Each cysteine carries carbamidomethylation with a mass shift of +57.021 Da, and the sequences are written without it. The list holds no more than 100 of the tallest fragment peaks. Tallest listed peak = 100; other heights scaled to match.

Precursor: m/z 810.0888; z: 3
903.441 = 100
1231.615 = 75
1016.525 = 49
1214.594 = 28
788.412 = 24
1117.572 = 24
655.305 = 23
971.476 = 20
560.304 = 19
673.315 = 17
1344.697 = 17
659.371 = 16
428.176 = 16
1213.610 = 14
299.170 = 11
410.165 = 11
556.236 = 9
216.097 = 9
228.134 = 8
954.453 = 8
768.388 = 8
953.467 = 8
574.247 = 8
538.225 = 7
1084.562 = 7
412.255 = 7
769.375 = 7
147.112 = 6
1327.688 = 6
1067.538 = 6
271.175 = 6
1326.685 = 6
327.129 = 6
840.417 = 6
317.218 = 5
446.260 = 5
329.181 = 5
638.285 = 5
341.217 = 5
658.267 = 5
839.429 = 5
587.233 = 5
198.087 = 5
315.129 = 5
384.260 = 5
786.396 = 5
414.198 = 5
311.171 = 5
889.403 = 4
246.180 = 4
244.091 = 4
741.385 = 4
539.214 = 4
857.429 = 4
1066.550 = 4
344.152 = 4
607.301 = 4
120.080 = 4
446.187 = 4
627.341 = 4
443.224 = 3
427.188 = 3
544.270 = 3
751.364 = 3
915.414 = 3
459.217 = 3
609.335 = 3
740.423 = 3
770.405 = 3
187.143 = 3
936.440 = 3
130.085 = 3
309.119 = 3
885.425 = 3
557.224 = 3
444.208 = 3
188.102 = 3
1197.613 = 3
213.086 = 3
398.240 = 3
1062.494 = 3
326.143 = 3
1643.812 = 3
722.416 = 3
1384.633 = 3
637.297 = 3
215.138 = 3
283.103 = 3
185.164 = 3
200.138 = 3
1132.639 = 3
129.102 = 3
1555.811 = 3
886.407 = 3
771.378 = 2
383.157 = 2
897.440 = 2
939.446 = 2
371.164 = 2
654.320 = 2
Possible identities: {"ETNTQVIAGGLINTIDEVNEAVK": 0.99}
Modifications: none | Explained intensity: 82% | Cleavages seen: 18 of 22 | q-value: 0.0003 | Stretches of unproven order: E1-T4
What each peak is: 129.102 y1-H2O, 130.085 y1-NH3, 147.112 y1, 187.143 int TI-CO, 188.102 int TN-CO, 198.087 int TN-H2O, 200.138 int QV-CO, 213.086 b2-H2O, 215.138 int TI, 216.097 int TN, 228.134 int QV, 244.091 int NE, 246.180 y2, 299.170 int IAGG, 311.171 int TQV-H2O, 315.129 int NEA, 317.218 y3, 327.129 b3-H2O, 329.181 int TQV, 341.217 int QVI, 398.240 int GLIN, 412.255 int QVIA, 414.198 int VNEA, 428.176 b4-H2O, 443.224 int NTQV, 444.208 int NTID, 446.187 b4, 446.260 y4, 556.236 b5-H2O, 557.224 b5-NH3, 560.304 y5, 574.247 b5, 607.301 y11-H2O^2+, 655.305 b6-H2O, 659.371 y6, 673.315 b6, 768.388 b7-H2O, 769.375 b7-NH3, 770.405 y7-H2O, 786.396 b7, 788.412 y7, 839.429 b8-H2O, 857.429 b8, 885.425 y8-H2O, 886.407 y8-NH3, 903.441 y8, 953.467 b10-H2O, 954.453 b10-NH3, 971.476 b10, 1016.525 y9, 1066.550 b11-H2O, 1067.538 b11-NH3, 1084.562 b11, 1117.572 y10, 1213.610 y11-H2O, 1214.594 y11-NH3, 1231.615 y11, 1326.685 y12-H2O, 1327.688 y12-H2O iso1, 1344.697 y12

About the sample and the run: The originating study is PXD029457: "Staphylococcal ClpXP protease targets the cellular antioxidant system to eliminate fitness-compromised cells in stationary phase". The sample comes from Staphylococcus aureus. Peptides were generated by digestion with trypsin. The instrument in this experiment was Orbitrap Fusion Lumos.